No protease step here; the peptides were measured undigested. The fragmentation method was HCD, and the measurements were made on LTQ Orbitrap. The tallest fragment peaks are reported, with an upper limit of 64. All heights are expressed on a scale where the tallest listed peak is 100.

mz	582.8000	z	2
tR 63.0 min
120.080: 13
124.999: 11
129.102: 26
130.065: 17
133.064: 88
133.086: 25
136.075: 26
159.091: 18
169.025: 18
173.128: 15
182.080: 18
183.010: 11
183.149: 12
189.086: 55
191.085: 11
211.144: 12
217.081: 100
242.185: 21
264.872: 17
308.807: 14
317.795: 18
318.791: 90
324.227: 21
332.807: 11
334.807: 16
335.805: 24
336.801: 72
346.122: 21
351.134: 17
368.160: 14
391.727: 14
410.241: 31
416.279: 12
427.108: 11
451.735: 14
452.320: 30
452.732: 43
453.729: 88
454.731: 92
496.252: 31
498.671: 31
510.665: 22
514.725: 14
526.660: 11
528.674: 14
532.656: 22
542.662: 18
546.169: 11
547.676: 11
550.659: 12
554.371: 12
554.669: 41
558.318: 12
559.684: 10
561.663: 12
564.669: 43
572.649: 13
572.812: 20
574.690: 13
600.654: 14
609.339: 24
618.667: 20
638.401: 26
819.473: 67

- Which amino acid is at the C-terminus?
  That is tyrosine (Y).

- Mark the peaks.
  182.08  y1 +Y
368.16  y2 +W
496.25  y3 +K
609.34  y4 +L
819.47  y6 +PI
410.24  y6²⁺
217.08  b2 +SE
346.12  b3 +E
189.09  a2
324.23  internal PIL
452.32  internal PILK
638.40  internal PILKW
136.08  imm(Y)
159.09  imm(W)

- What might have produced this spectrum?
  1. SEEPILKWY - very high, 99%

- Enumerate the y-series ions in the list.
  y1, y2, y3, y4 and y6.

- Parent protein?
  eIF5-mimic protein 2 (BZW1, Q7L1Q6), residues 373 to 381.